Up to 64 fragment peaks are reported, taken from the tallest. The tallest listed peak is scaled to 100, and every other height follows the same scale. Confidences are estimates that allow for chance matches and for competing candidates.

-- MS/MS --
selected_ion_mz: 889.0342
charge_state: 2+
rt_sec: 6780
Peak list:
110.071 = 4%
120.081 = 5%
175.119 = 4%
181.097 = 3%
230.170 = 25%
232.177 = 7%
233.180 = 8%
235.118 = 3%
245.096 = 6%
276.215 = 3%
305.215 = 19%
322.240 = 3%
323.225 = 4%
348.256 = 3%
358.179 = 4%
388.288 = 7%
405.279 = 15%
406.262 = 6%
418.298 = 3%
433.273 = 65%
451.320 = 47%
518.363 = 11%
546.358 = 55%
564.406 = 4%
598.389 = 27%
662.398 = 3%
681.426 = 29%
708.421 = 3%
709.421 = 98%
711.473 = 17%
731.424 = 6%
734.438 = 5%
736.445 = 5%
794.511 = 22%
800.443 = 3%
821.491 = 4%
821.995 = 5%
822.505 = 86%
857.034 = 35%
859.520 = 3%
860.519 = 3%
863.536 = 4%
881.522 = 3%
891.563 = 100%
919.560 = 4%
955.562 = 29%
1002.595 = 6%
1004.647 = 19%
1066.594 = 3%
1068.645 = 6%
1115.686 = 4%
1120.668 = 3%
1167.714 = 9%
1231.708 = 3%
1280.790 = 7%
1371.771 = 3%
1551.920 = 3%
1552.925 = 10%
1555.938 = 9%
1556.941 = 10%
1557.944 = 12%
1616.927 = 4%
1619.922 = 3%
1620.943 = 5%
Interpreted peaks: 451.320 (y1), 598.389 (y2), 711.473 (y3), 955.562 (y5), 1068.645 (y6), 1231.708 (y7), 433.273 (b1), 546.358 (b2), 709.421 (b3), 822.505 (b4), 919.560 (b5), 1066.594 (b6), 1004.647 (y6-CH4SO), 1167.714 (y7-CH4SO), 1280.790 (y8-CH4SO), 1002.595 (b6-CH4SO), 1115.686 (b7-CH4SO), 405.279 (a1), 518.363 (a2), 681.426 (a3), 794.511 (a4), 891.563 (a5), 857.034 (precursor-CH4SO++), 245.096 (int. PM[+15.9949]), 358.179 (int. LPM[+15.9949]), 120.081 (imm(F)), 305.215 (whole tag)
Possible peptides:
#1 [+304.2071]-QLYLPM[+15.9949]LFK[+304.2071]: 99%
Mods: a TMTpro tag on the N-terminus, oxidation on M6 and a TMTpro tag on K9
Calculated monoisotopic mass: 1776.0505 Da
Explained intensity: 79%
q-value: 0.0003
Protein match: Exportin-1 (XPO1, O14980)
Protein's organism: Homo sapiens

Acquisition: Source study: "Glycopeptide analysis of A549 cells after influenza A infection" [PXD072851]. Experimental condition: organism: Homo sapiens; influenza A virus; strain: A549; material: cells; fraction: F13. Proteins were digested with trypsin. These are HCD spectra.